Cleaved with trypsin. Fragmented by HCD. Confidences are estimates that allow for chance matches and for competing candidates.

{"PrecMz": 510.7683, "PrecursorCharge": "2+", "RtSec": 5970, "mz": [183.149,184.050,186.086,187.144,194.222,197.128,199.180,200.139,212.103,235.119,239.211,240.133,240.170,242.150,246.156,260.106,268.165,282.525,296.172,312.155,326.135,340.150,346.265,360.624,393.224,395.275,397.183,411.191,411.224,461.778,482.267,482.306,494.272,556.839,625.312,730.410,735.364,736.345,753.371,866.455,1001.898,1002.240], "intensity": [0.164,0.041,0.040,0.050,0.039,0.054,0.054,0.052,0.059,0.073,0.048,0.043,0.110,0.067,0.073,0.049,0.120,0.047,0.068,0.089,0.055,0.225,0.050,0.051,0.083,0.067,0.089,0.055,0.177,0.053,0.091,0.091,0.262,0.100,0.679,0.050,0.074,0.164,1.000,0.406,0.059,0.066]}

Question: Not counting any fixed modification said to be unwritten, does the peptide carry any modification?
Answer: No.

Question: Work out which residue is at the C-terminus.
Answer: Arginine, i.e. R.

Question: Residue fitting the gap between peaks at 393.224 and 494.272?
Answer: Subtraction gives 101.048, which matches the residue mass of threonine (T) (101.048).

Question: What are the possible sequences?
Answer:
- GPIQMTFAR | almost certain, 99%

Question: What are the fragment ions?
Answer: 240.17: a3 | 242.15: int IQ | 246.16: y2 | 260.11: int QM | 268.17: b3 | 393.22: y3 | 494.27: y4 | 625.31: y5 | 735.36: y6-H2O | 736.35: y6-NH3 | 753.37: y6 | 866.46: y7

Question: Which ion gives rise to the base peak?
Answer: Peak at m/z 753.371, assigned y6: the last 6 residues (QMTFAR), charge 1+.

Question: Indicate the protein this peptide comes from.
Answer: CRISPR-associated protein, TM1801 family (CT1132, Q8KDC2), residues 141 to 149.